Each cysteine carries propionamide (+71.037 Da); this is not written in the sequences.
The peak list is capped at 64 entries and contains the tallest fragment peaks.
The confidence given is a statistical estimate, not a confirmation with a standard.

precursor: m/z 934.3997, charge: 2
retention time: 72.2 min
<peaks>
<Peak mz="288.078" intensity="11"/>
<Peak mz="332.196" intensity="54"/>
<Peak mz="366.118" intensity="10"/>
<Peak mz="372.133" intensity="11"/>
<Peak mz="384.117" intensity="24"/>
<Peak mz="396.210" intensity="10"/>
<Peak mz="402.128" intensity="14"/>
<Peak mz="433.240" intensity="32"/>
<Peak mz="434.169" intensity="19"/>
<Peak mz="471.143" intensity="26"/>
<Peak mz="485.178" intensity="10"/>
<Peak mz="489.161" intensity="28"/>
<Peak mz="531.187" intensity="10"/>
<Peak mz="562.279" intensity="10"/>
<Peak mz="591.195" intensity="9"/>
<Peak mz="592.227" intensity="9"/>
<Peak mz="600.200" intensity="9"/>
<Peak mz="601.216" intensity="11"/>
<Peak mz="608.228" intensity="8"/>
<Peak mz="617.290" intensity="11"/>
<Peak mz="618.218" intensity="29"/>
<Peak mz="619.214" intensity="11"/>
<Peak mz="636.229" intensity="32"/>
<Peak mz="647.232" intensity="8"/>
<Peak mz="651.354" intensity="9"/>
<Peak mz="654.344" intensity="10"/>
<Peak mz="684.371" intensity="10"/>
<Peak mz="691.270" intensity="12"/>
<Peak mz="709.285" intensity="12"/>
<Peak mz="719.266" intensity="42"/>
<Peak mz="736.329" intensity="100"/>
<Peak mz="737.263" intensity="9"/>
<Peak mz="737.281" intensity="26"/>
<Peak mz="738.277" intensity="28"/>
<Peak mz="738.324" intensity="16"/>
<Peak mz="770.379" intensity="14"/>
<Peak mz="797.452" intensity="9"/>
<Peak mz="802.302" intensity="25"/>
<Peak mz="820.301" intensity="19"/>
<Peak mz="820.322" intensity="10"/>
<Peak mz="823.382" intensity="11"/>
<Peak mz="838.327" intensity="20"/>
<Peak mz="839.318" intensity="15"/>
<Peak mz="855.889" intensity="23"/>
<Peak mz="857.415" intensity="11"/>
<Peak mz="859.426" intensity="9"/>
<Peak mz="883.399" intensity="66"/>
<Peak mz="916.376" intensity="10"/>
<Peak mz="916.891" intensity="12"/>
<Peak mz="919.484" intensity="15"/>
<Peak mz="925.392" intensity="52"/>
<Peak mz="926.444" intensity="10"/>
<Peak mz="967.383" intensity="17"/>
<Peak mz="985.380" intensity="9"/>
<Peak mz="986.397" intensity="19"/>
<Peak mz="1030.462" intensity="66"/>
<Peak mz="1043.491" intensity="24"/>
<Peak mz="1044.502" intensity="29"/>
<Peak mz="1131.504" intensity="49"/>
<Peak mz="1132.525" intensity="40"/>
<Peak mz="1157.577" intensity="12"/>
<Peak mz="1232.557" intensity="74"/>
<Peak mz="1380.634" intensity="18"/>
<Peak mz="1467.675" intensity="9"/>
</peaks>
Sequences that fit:
  GGGDDSFTTFFCETGAGK 0.99
Modifications: only the fixed ones
Monoisotopic mass: 1866.7730 Da
Explained intensity: 58%
Cleavages seen: 10 of 17
Protein's organism: Homo sapiens
Cleavage: one end was not made by the enzyme
Order taken from the database: G1-D5, G15-K18
Fragment annotation: 736.329 (y7) | 1232.557 (y11) | 1030.462 (y9) | 883.399 (y8) | 332.196 (y4) | 925.392 (precursor-18(2+)) | 1131.504 (y10) | 719.266 (b8-18) | 433.240 (y5) | 636.229 (b7) | 618.218 (b7-18) | 489.161 (b6) | 737.281 (b8) | 471.143 (b6-18) | 384.117 (b5-18) | 838.327 (b9) | 820.301 (b9-18) | 967.383 (b10-18) | 402.128 (b5) | 562.279 (y6) | 985.380 (b10) | 608.228 (a7)

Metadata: The origin of the sample is Homo sapiens. Sample conditions: material: cerebral cortex; clinical group: chronic traumatic encephalopathy; extract: sarkosyl-insoluble fraction. The proteins underwent trypsin digestion. Instrument = timsTOF Pro.